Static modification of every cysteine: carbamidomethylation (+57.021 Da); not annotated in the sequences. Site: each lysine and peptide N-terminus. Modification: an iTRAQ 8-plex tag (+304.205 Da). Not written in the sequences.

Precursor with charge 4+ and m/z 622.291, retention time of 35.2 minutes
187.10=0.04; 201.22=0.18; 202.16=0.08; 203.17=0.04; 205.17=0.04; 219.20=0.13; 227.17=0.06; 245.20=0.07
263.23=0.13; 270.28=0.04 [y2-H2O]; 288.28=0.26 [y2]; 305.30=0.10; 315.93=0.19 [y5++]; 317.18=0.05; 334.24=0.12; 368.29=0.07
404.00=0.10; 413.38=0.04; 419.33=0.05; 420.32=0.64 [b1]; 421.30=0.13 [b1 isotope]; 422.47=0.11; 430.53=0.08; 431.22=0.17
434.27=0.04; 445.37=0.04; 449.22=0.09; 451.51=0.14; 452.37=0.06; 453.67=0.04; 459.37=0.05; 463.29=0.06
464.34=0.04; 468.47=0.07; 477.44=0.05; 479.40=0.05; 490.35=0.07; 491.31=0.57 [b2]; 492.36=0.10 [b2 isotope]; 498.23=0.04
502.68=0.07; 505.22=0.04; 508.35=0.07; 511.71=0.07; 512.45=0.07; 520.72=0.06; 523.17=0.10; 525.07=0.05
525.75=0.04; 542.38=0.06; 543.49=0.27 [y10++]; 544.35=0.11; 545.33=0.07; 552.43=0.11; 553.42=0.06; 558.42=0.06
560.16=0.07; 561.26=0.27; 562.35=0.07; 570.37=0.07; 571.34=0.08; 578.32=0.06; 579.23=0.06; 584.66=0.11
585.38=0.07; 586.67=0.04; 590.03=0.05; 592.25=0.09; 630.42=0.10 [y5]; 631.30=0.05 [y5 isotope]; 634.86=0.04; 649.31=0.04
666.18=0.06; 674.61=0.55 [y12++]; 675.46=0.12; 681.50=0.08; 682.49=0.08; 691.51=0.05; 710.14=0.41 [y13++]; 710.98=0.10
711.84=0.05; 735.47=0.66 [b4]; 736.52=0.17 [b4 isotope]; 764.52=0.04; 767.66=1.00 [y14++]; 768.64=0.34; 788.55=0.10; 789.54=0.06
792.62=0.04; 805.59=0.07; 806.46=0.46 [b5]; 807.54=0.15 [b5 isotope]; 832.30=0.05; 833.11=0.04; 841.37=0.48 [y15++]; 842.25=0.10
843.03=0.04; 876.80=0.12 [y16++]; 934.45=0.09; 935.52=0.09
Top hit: DAEDAM(+15.99)DAM(+15.99)DGAVLDGRELR, probability 0.99
PTMs: oxidation on M6 and oxidation on M9
Elemental formula: C92[13C]7H164N29[15N]O40S2
Theoretical neutral mass: 2485.1368 Da
Matched intensity: 50%
Bonds covered: 10 of 19
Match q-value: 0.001
Protein match: Serine/arginine-rich splicing factor 2 (Srsf2, Q6PDU1)
Protein positions: 67-86
Order not shown by the fragments: E3-D4, M9-D10, G11-D15, G16-E18, L19-R20

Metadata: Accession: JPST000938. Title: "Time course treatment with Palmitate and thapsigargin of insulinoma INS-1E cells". Species: Rattus rattus. Sample details: material: INS-1E insulinoma cells; strain: INS-1E. Proteins were subjected to digestion with trypsin. The instrument was LTQ Orbitrap Velos, and the fragmentation method was CID. MS2 resolution: low (0.5 m/z tolerance).